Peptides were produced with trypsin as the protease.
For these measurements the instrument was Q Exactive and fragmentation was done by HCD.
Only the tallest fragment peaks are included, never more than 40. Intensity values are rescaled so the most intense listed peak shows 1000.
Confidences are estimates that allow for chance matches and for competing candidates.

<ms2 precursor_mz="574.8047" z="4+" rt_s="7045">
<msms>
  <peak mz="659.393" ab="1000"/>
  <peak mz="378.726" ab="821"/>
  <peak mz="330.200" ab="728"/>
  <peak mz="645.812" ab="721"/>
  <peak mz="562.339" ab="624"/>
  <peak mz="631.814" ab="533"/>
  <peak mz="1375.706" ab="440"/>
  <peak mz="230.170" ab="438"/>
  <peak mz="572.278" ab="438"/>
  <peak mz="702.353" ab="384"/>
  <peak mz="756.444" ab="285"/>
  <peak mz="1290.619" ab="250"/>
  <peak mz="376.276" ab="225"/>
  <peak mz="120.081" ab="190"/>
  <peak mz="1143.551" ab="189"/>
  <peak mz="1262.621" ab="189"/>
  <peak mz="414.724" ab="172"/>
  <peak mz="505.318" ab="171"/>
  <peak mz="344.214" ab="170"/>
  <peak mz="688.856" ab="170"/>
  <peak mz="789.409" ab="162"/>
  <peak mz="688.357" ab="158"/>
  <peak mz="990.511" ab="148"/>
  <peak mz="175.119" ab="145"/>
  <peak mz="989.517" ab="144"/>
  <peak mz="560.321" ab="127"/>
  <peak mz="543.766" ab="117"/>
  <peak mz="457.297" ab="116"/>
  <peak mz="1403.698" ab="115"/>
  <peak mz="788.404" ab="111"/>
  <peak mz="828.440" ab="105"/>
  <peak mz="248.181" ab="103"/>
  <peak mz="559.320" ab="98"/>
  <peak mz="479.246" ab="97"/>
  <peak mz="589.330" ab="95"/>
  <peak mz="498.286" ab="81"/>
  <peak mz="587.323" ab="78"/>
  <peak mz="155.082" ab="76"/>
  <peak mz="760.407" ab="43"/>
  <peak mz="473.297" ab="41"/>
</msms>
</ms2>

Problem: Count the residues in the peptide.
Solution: Peptide length = 16 residues.

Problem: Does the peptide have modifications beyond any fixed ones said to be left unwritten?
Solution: Yes. Mods: a TMT 6/10/11-plex tag on the N-terminus and a TMT 6/10/11-plex tag on K16.

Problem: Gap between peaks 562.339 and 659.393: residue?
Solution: The spacing comes out at 97.054. That corresponds to proline (P), residue mass 97.053.

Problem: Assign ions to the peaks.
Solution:
- 376.276: y1 +K[+229.1629]
- 505.318: y2 +E
- 562.339: y3 +G
- 659.393: y4 +P
- 330.200: y4^2
- 756.444: y5 +P
- 378.726: y5^2
- 828.440: b5
- 414.724: b5^2
- 479.246: b6^2 +E
- 543.766: b7^2 +E
- 1143.551: b8 +G
- 572.278: b8^2
- 1290.619: b9 +F
- 645.812: b9^2
- 1403.698: b10 +L
- 702.353: b10^2
- 498.286: b2-NH3
- 1262.621: a9
- 1375.706: a10
- 155.082: internal PG
- 120.081: imm(F)
- 230.170: cleaved tag

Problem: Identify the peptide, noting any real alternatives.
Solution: [+229.1629]-ERPTDEEGFLHPPGEK[+229.1629] (very strong)